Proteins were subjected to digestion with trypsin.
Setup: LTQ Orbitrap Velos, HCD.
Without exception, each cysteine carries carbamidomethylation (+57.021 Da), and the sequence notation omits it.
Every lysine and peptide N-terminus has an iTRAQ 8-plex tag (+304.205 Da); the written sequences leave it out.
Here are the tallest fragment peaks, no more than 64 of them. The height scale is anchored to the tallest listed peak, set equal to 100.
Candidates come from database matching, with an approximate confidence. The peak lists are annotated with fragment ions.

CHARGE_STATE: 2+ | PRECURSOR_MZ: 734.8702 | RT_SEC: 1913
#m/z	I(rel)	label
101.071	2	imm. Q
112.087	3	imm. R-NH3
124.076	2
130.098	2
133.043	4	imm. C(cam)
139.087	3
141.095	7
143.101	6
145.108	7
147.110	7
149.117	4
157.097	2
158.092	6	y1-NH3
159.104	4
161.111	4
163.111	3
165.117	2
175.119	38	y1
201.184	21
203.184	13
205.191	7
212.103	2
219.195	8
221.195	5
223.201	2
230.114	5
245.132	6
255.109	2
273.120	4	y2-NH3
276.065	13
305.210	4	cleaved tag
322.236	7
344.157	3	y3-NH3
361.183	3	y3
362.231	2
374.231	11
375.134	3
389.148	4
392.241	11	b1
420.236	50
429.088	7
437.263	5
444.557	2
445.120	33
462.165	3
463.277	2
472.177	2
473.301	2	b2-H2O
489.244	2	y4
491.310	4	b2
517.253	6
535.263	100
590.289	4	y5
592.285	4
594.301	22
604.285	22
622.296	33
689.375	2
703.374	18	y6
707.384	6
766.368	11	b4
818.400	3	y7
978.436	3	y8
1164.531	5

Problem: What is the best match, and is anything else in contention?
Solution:
- SVCDLTQADR | near certain

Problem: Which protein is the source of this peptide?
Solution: Small nuclear ribonucleoprotein U11/U12 subunit 48 (Snrnp48, A0A8I6A3E2, Rattus norvegicus), residues 152 to 161.